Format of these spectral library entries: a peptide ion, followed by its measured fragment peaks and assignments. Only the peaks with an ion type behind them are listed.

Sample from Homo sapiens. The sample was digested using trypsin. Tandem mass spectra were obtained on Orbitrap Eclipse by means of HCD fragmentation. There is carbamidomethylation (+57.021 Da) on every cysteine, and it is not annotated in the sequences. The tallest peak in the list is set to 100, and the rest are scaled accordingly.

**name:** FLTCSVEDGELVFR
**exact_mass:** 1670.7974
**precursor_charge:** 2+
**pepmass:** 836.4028
1150.57(100) [y10]
964.47(93) [y8]
1411.65(66) [y12]
233.16(64) [a2]
720.40(57) [y6]
120.08(52) [immonium F]
1310.60(52) [y11]
1063.54(51) [y9]
261.16(45) [b2]
262.08(19) [internal TC]
322.19(14) [y2]
534.34(13) [y4]
362.21(13) [b3]
175.12(11) [y1]
344.20(9) [b3-18]
946.46(9) [y8-18]
421.25(9) [y3]
349.12(9) [internal TCS]
133.04(8) [immonium C(cam)]
1132.57(8) [y10-18]
215.14(8) [internal LT]
329.13(7) [internal CSV-18]
827.40(6) [precursor-18^2+]
234.09(6) [internal TC-28]
347.14(6) [internal CSV]
663.38(5) [y5]
331.11(5) [internal TCS-18]
P(correct): 0.99

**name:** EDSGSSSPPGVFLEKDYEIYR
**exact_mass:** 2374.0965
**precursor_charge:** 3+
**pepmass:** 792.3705
863.44(100) [y14^2+]
814.92(20) [y13^2+]
1375.70(13) [y10]
136.08(13) [immonium Y]
120.08(12) [immonium F]
1628.83(12) [y13]
1115.54(11) [y8]
906.97(11) [y15^2+]
175.12(10) [y1]
743.37(9) [y5]
1228.63(9) [y9]
1531.77(7) [y12]
245.08(7) [b2]
858.39(7) [y6]
227.07(6) [b2-18]
986.48(6) [y7]
P(correct): 0.99

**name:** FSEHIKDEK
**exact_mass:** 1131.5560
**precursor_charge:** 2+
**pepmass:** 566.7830
120.08(100) [immonium F]
276.15(91) [y2]
258.14(78) [y2-18]
857.41(69) [b7]
129.10(68) [y1-18]
501.20(64) [b4]
493.25(59) [y8^2+]
769.42(53) [y6]
147.11(45) [y1]
519.28(42) [y4]
557.78(36) [precursor-18^2+]
632.36(34) [y5]
614.30(34) [b5]
839.40(33) [b7-18]
207.11(33) [a2]
898.46(31) [y7]
985.49(30) [y8]
130.09(30) [y1-17]
586.29(27) [a5]
986.46(25) [b8]
449.73(23) [y7^2+]
473.21(23) [a4]
391.18(23) [y3]
346.14(22) [b3-18]
217.10(20) [b2-18]
385.21(17) [y6^2+]
267.11(16) [internal EH]
440.72(15) [y7-18^2+]
235.11(14) [b2]
P(correct): 0.99

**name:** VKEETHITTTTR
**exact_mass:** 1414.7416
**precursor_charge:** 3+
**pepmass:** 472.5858
579.31(100) [y5]
594.79(56) [y10^2+]
658.84(53) [y11^2+]
692.39(51) [y6]
585.79(46) [y10-18^2+]
478.26(22) [y4]
415.23(22) [y7^2+]
439.56(18) [y11^3+]
829.45(18) [y7]
724.36(17) [b6]
465.75(16) [y8^2+]
175.12(11) [y1]
362.68(10) [b6^2+]
930.50(10) [y8]
521.27(8) [y9-18^2+]
530.27(8) [y9^2+]
497.20(7) [internal EETH]
650.33(7) [y11-17^2+]
239.11(6) [internal TH]
231.10(6) [internal ET]
1188.58(6) [y10]
377.21(5) [y3]
649.84(5) [y11-18^2+]
223.15(5) [internal HI-28]
251.15(5) [internal HI]
P(correct): 0.99